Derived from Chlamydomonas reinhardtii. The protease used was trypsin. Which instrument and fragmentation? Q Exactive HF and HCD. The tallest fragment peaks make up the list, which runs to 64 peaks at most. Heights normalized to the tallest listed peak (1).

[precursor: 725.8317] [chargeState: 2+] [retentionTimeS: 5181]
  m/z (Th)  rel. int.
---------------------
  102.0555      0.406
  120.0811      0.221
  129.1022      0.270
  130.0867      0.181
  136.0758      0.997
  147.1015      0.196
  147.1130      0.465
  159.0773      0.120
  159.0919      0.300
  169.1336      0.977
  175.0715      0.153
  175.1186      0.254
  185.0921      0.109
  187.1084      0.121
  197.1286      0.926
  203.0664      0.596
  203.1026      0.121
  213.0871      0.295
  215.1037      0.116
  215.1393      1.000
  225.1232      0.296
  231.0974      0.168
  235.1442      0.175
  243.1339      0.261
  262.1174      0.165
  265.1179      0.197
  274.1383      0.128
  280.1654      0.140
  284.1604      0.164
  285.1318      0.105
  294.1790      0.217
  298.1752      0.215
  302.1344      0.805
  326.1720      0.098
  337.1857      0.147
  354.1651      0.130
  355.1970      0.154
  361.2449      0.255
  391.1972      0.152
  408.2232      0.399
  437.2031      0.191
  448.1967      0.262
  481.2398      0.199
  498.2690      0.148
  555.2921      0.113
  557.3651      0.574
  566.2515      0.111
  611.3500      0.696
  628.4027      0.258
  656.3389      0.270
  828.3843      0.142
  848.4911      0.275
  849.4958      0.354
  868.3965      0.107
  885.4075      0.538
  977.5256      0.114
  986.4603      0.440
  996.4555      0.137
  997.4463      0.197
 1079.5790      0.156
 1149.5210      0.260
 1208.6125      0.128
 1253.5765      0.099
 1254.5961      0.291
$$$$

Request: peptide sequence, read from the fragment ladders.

Since the precursor at m/z 725.8317 has charge 2+, its neutral mass is 1449.649 Da.

y series from the C-terminal end, starting value H2O + H+ (19.018):
y1 147.1130: +128.0952 = K
y2 294.1790: +147.0660 = F
y3 408.2232: +114.0442 = N
y4 555.2921: +147.0689 = F
y5 656.3389: +101.0468 = T
y7 828.3843: +172.0454 = a gap (could be D + G, in either order)
y8 885.4075: +57.0232 = G
y9 986.4603: +101.0528 = T
y10 1149.5210: +163.0607 = Y
Subtracting the last y ion from MH+: 301.14 = residues not identified by this step

Start at 1.007 (a proton) and follow the b series from the N-terminus:
b2 203.0664: +202.0591 = a gap (could be A + M, or D + S, in either order)
b3 302.1344: +99.0680 = V
b5 566.2515: +264.1171 = a gap (could be T + Y, in either order)

That gives <202.0591>VYTG<172.0454>TFNFK; these steps do not settle the rest.

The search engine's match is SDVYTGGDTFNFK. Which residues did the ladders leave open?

The gap of 202.0591 is SD, calculated 202.059.
The gap of 172.0454 is GD, calculated 172.048.
Calculated mass 1449.641 Da; observed 1449.649 Da.

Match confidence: secure, 99%
Peak annotations: 147.11 -> y1, 294.18 -> y2, 408.22 -> y3, 555.29 -> y4, 656.34 -> y5, 828.38 -> y7, 885.41 -> y8, 986.46 -> y9, 1149.52 -> y10, 203.07 -> b2, 302.13 -> b3, 566.25 -> b5, 129.10 -> y1-H2O, 130.09 -> y1-NH3, 391.20 -> y3-NH3, 175.07 -> a2, 274.14 -> a3, 120.08 -> imm. F, 136.08 -> imm. Y